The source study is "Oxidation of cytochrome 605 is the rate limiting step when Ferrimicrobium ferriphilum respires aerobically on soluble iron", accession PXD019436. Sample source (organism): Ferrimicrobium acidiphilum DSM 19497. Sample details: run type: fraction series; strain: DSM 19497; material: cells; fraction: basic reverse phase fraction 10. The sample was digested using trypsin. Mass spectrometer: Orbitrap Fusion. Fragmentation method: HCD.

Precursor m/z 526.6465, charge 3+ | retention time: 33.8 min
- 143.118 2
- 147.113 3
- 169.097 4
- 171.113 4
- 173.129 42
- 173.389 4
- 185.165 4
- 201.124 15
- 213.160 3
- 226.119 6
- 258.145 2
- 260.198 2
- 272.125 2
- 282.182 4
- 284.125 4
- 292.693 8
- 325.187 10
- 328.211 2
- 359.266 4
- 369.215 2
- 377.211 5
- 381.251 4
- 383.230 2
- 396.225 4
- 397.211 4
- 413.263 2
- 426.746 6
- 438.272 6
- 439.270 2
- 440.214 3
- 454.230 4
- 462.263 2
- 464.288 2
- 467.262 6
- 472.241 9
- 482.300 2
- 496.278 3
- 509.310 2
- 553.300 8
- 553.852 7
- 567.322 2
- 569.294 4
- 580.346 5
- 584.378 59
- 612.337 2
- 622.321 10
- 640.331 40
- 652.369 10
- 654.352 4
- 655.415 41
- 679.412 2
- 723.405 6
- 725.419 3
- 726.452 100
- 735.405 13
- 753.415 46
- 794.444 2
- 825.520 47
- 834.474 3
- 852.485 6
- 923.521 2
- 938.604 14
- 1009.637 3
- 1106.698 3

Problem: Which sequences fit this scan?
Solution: TVGVDPALVAAPQVIK (0.99)

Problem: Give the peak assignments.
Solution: 143.118 = internal-VA-CO; 147.113 = y1; 169.097 = internal-PA; 171.113 = internal-VA; 173.129 = a2; 185.165 = internal-LV-CO; 201.124 = b2; 213.160 = internal-LV; 226.119 = internal-PQ; 258.145 = b3; 260.198 = y2; 272.125 = internal-GVD; 282.182 = internal-PAL; 284.125 = internal-DPA; 292.693 = y5++; 325.187 = internal-PQV; 328.211 = y6++; 359.266 = y3; 381.251 = internal-PALV; 396.225 = internal-APQV; 397.211 = internal-DPAL; 413.263 = y8++; 438.272 = internal-PQVI; 454.230 = b5-H2O; 472.241 = b5; 553.852 = y11++; 569.294 = b6; 584.378 = y5; 612.337 = a7; 622.321 = b7-H2O; 640.331 = b7; 655.415 = y6; 725.419 = a8; 726.452 = y7; 735.405 = b8-H2O; 753.415 = b8; 825.520 = y8; 834.474 = b9-H2O; 852.485 = b9; 923.521 = b10; 938.604 = y9; 1009.637 = y10; 1106.698 = y11

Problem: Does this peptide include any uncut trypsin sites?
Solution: No.

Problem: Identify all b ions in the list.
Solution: b2, b3, b5, b6, b7, b8, b9 and b10.